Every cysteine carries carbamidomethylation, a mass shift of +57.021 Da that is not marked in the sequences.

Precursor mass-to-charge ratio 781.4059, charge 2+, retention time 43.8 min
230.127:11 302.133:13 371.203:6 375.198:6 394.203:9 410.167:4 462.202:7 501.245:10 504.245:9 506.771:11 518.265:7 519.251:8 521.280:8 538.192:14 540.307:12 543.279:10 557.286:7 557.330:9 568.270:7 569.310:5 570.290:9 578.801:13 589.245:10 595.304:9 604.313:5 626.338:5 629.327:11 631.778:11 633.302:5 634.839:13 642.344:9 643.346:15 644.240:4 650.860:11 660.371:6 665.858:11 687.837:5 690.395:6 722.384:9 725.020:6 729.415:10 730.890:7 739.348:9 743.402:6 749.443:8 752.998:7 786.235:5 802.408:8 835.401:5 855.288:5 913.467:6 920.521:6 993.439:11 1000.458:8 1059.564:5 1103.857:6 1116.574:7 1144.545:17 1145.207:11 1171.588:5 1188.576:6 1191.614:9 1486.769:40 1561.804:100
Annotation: 375.198: y3, 504.245: y4, 1191.614: y10, 371.203: b3, 518.265: b4, 633.302: b5, 650.860: b11^2+, 1486.769: b12, 501.245: b4-NH3, 521.280: b9-NH3^2+, 642.344: b11-NH3^2+, 1561.804: precursor
Peptide: NKQFDKPTVEIWG - 0.99
Mods: none | Monoisotopic mass: 1560.7936 Da | Intensity explained: 34% | Bonds covered: 7 of 12 | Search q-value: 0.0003 | Protein's organism: Chlamydomonas reinhardtii | Order not fixed by the main ion series: N1-Q3, K6-V9

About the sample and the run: The proteins had been digested by trypsin. The mass spectrometer used for acquisition was Q Exactive.